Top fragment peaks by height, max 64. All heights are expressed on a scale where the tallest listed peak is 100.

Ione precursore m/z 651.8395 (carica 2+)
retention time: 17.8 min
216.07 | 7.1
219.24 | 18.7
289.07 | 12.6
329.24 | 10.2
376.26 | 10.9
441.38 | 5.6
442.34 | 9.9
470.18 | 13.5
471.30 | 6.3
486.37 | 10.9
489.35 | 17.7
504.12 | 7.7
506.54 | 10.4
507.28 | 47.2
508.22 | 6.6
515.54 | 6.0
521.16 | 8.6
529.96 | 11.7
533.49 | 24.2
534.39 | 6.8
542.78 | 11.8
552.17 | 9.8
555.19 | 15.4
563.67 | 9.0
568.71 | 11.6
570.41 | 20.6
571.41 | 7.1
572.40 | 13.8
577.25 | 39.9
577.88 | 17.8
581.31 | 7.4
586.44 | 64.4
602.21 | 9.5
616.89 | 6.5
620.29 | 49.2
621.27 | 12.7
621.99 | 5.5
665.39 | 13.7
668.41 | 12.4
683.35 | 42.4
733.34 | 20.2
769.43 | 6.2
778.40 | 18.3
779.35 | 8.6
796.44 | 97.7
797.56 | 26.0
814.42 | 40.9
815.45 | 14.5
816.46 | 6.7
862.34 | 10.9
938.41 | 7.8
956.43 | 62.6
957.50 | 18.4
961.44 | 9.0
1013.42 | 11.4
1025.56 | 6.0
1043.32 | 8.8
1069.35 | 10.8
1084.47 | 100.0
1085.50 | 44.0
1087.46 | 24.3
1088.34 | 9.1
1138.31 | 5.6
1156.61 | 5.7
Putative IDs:
#1 KSPQELLC[Carbamidomethyl]GASL, probability 99%
Modifications: carbamidomethylation on C8
Formula: C55H95N15O19S
Intensity explained: 66%
Bond coverage: 9 of 11
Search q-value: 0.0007
Neutral mass: 1301.664 Da
Termini: one end was not made by the enzyme
Order not shown by the fragments: K1-S2, P3-Q4
Peak identities: y2 +SL 219.24; y5 +C[Carbamidomethyl]GA 507.28; y6 +L 620.29; y7 +L 733.34; y8 +E 862.34; y10 +PQ 1087.46; b2 +KS 216.07; b4 +PQ 441.38; b5 +E 570.41; b6 +L 683.35; b7 +L 796.44; b8 +C[Carbamidomethyl] 956.43; b9 +G 1013.42; b10 +A 1084.47; b10^2+ 542.78; b11^2+ +S 586.44; y4-H2O 329.24; y11-H2O 1156.61; b5-H2O 552.17; b6-H2O 665.39; b7-H2O 778.40; b8-H2O 938.41; y5 iso1 508.22; b5 iso1 571.41; y6 iso1 621.27; b7-H2O iso1 779.35; b7 iso1 797.56; b8 iso1 957.50; b10 iso1 1085.50; y10 iso1 1088.34

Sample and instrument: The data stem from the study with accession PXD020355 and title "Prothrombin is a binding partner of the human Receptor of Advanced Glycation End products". Sample origin: Homo sapiens. The study searched for new binding partners of the receptor for advanced glycation end products (RAGE) in human plasma. It used pull-down assays with the RAGE ectodomain, separated the bound proteins by SDS-PAGE, and identified excised gel bands by LC-MS/MS. Each run is one gel spot or band from a pull-down experiment. Sample details: material: plasma; extract: pull-down eluate, SDS-PAGE gel band, trypsin and chymotrypsin in-gel digest; fraction: gel spot 5. The proteins were cleaved with trypsin. Tandem mass spectra were obtained on LTQ Orbitrap by means of CID fragmentation. Fragments were measured at unit resolution, so match them within 0.5 m/z.